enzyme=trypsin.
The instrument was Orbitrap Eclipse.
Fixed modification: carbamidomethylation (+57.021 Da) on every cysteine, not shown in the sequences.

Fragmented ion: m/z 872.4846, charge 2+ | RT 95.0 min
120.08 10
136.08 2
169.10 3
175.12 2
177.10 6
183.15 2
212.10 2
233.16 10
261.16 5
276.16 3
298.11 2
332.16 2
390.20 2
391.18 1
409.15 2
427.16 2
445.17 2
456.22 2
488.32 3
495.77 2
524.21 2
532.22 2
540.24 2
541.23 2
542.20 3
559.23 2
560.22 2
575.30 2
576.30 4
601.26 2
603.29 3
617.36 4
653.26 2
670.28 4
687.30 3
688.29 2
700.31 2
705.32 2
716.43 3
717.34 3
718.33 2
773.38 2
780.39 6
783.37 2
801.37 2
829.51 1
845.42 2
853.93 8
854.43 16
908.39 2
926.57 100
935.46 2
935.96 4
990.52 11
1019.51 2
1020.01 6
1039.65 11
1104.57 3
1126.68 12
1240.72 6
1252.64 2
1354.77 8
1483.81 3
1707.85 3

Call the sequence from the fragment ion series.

For the precursor at m/z 872.4846 in charge state 2+, the neutral mass is 1742.955 Da.

Here is the y series, read from the C-terminus and starting from water plus a proton (19.018):
y1 175.12: +156.10 = R
y? 488.32: +313.20 = a gap of unknown composition
y? 617.36: +129.04 = E
y? 716.43: +99.07 = V
y? 829.51: +113.08 = L/I
y? 926.57: +97.06 = P
y? 1039.65: +113.08 = L/I
y? 1126.68: +87.03 = S
y? 1240.72: +114.04 = N
y? 1354.77: +114.05 = N
y? 1483.81: +129.04 = E
MH+ exceeds the last y ion by 260.15, corresponding to possibly F + L/I

b ions, from the N-terminus, starting at a proton (1.007):
b2 261.16: +260.15 = possibly F + L/I
b3 390.20: +129.04 = E
b? 705.32: +315.12 = possibly E + W

These singly charged ions give only part of the sequence: {260.15}ENNSLPLVE{313.20}R. Leu and Ile weigh the same, so both are written L.

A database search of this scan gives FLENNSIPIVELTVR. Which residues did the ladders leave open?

260.15 Da is FL, whose residues add up to 260.152.
313.20 Da is LTV, whose residues add up to 313.200.
The whole peptide comes to 1742.957 Da, against 1742.955 measured.

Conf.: 99%
Fragment matches: y1 = 175.12 | y4 = 488.32 | y5 = 617.36 | y6 = 716.43 | y7 = 829.51 | y8 = 926.57 | y9 = 1039.65 | y10 = 1126.68 | y11 = 1240.72 | y12 = 1354.77 | y13 = 1483.81 | b2 = 261.16 | b3 = 390.20 | b6 = 705.32 | b5-NH3 = 601.26 | b6-H2O = 687.30 | b6-NH3 = 688.29 | b7-NH3 = 801.37 | a2 = 233.16 | immonium F = 120.08
Likely co-fragmented peptide: GFGGSGNPAYPGGPFFNPLGFGKDEK [z=3] - y2 = 276.16 | y3 = 391.18 | y5 = 576.30 | y7 = 780.39 | b10 = 908.39 | y9 = 990.52 | y10 = 1104.57